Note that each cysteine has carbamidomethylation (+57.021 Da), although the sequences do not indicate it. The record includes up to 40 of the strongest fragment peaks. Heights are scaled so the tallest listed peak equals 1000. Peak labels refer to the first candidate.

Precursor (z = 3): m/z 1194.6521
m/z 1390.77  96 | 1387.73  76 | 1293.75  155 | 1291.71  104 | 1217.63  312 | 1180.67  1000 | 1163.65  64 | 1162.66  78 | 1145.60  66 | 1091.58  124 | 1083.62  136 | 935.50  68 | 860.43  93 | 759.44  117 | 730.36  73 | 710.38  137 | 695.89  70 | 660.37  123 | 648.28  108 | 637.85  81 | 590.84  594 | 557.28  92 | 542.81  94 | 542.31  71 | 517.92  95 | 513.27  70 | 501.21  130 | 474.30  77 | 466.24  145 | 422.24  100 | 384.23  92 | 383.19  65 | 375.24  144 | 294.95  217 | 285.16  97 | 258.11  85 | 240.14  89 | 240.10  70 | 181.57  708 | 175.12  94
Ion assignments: no ion series assigned
Rank 1: none found
Neutral mass: 3580.934 Da

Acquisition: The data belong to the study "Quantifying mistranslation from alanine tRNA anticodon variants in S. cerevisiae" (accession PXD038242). The sample was obtained from Saccharomyces cerevisiae. Sample conditions: material: cells; medium: medium lacking leucine and uracil. The protein sample was treated with trypsin for digestion. The mass spectrometer used was Orbitrap Eclipse, with HCD as the fragmentation method.